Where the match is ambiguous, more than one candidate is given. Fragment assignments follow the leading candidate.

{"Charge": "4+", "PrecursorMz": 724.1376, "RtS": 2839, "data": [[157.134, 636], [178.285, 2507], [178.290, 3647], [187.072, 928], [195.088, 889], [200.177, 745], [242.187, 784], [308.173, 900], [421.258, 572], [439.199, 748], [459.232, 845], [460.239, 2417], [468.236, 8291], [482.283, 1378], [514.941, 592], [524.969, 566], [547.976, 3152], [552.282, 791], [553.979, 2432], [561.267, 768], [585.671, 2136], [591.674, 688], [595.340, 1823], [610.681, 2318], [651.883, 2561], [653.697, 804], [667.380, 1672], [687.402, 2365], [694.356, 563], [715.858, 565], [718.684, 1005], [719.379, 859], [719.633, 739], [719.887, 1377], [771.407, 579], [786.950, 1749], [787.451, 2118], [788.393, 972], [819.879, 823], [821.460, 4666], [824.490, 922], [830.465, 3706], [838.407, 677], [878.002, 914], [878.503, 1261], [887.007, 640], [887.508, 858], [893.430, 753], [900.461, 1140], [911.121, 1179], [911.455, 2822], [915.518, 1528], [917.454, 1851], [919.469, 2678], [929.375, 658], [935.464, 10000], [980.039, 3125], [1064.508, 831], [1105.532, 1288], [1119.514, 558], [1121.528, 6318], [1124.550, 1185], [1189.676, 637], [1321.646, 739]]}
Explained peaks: 439.199 [y3+ +TM[Dioxidation]R], 552.282 [y4+ +L], 838.407 [y7+ +GTQ], 935.464 [y8+ +P], 468.236 [y8++], 1064.508 [y9+ +E], 1121.528 [y10+ +G], 561.267 [y10++], 1321.646 [y12+ +SI], 195.088 [b2+ +GH], 308.173 [b3+ +I], 421.258 [b4+ +I], 1189.676 [b12+], 595.340 [b12++], 651.883 [b13++ +I], 687.402 [b14++ +A], 482.283 [b15+++ +A], 786.950 [b16++ +Q], 524.969 [b16+++], 830.465 [b17++ +S], 553.979 [b17+++], 887.007 [b18++ +I], 591.674 [b18+++], 915.518 [b19++ +G], 610.681 [b19+++], 980.039 [b20++ +E], 653.697 [b20+++], 917.454 [y8-H2O+], 459.232 [y8-H2O++], 821.460 [b17-H2O++], 878.002 [b18-H2O++], 878.503 [b18-NH3++], 719.633 [precursor-H2O++++], 719.887 [precursor-NH3++++], 187.072 [internal-GE], 787.451 [b16++ isotope], 887.508 [b18++ isotope]
Top candidate: GHIINKGEAIGVIAAQSIGEPGTQLTM[Dioxidation]R (0.85)
Mods: dioxidation on M27; Formula: C123H209N37O41S; Calculated monoisotopic mass: 2892.5127 Da; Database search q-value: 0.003; Protein match: DNA-directed RNA polymerase subunit beta' (rpoC, P0A8T8); Residues: 906-933; Protein's organism: Escherichia coli; Residues the ladder does not order: G1-H2, N5-V12, G22-Q24, T26-R28

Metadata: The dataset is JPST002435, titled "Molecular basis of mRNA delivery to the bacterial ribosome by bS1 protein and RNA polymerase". organism=Escherichia coli. Sample conditions: fraction: peptide SEC fraction 7. The sample was digested using trypsin. The instrument in this experiment was Orbitrap Fusion Lumos; ions were fragmented by HCD.